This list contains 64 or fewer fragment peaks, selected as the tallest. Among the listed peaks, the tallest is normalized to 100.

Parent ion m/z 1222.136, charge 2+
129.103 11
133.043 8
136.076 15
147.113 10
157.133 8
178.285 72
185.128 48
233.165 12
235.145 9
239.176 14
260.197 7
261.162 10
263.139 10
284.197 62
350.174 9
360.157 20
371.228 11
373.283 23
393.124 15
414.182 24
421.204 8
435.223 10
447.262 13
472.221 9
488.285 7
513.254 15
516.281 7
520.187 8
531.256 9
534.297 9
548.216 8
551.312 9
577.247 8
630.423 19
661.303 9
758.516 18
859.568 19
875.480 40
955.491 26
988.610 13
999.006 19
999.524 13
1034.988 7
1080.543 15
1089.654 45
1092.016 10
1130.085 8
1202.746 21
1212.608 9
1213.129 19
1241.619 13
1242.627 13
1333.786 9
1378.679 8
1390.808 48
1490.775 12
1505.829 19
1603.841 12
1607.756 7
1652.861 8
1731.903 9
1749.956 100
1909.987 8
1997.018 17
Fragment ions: y1 +K 147.113 | y2 +I 260.197 | y3 +L 373.283 | y6 +GTV 630.423 | y7 +K 758.516 | y8 +T 859.568 | y9 +E 988.610 | y10 +T 1089.654 | y11 +I 1202.746 | y12 +M 1333.786 | y13 +G 1390.808 | y14 +D 1505.829 | y16 +PF 1749.956 | y16++ 875.480 | y17 +C[+57.0215] 1909.987 | y17++ 955.491 | y18 +S 1997.018 | y18++ 999.006 | y19++ +Y 1080.543 | y20++ +V 1130.085 | b2 +IA 185.128 | b3 +V 284.197 | b4 +Y 447.262 | b5 +S 534.297 | y1-H2O 129.103 | b5-H2O 516.281 | a2 157.133 | parent-H2O++ 1213.129 | VY-CO internal 235.145 | VY internal 263.139 | VYS internal 350.174 | PFD internal 360.157 | GTVL internal 371.228 | C[+57.0215]PFD internal 520.187 | PFDGM internal 548.216 | PFDGMI internal 661.303 | imm(C(cam)) 133.043 | imm(Y) 136.076
Possible sequences: {"IAVYSC[+57.0215]PFDGMITETKGTVLIK": "99%"}
Bonds covered: 17 of 21
Observed mass: 2442.257 Da
Order taken from the database: I1-A2, P7-F8, G17-V19

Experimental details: Species: Mus musculus. Sample details: material: chromatoid body from testis; genotype: Smg6 germ-cell conditional knockout (Ngn3-Cre); extract: DDX4 immunoprecipitation (chromatoid body isolation). Protease: trypsin. Note that the data were acquired on LTQ Orbitrap Elite with HCD fragmentation.